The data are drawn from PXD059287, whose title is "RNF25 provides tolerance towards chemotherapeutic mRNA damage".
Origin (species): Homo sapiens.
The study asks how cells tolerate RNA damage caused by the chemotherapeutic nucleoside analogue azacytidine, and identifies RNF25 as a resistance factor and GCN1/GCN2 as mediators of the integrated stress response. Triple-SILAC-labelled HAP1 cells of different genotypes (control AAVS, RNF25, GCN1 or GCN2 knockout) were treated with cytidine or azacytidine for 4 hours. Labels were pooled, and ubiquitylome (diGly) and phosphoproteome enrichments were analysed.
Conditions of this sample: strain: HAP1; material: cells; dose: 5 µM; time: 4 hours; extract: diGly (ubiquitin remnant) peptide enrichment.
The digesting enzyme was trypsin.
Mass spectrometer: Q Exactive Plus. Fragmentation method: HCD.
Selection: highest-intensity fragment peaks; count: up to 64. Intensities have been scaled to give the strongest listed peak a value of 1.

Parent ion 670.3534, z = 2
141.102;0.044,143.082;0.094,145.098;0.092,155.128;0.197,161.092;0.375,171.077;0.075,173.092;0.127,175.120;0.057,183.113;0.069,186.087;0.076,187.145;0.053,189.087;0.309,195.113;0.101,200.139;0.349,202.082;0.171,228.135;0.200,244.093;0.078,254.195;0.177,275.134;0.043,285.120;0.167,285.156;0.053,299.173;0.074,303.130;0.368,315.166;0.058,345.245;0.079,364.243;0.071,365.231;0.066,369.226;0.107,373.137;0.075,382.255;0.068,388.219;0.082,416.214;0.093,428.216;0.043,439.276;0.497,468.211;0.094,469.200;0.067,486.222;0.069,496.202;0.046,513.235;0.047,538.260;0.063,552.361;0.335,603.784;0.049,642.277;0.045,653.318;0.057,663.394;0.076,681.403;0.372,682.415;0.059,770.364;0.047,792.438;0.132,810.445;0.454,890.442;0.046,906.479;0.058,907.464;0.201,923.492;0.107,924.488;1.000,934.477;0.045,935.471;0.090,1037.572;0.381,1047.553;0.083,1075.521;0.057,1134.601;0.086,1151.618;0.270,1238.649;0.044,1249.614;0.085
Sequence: TSNLNEELGQVK(+8.01) [high, 99%]
Modifications: a heavy SILAC label on K12
Molecular formula: C49[13C]6H94N14[15N]2O22
Theoretical neutral mass: 1338.6871 Da
Error: +3.9 ppm
Matched intensity: 79%
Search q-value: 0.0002
Residues the ladder does not order: none
Fragment assignments:
| m/z | ion |
|---|---|
| 924.488 | y8 |
| 439.276 | y4 |
| 810.445 | y7 |
| 1037.572 | y9 |
| 161.092 | a2 |
| 681.403 | y6 |
| 303.130 | b3 |
| 200.139 | internal-NL-28 |
| 552.361 | y5 |
| 189.087 | b2 |
| 1151.618 | y10 |
| 907.464 | y8-17 |
| 228.135 | internal-NL |
| 155.128 | y1 |
| 254.195 | y2 |
| 202.082 | internal-SN |
| 285.120 | b3-18 |
| 792.438 | y7-18 |
| 416.214 | b4 |
| 388.219 | a4 |
| 244.093 | internal-NE |
| 186.087 | internal-GQ |
| 663.394 | y6-18 |
| 373.137 | internal-NEE |
| 171.077 | b2-18 |
| 299.173 | internal-LGQ |
| 364.243 | y3-18 |
| 486.222 | internal-LNEE |
| 382.255 | y3 |
| 365.231 | y3-17 |
| 315.166 | internal-SNL |
| 906.479 | y8-18 |
| 285.156 | internal-GQV |
| 513.235 | b5-17 |
| 642.277 | b6-17 |
| 1238.649 | y11 |
| 428.216 | internal-ELGQ |
| 275.134 | a3 |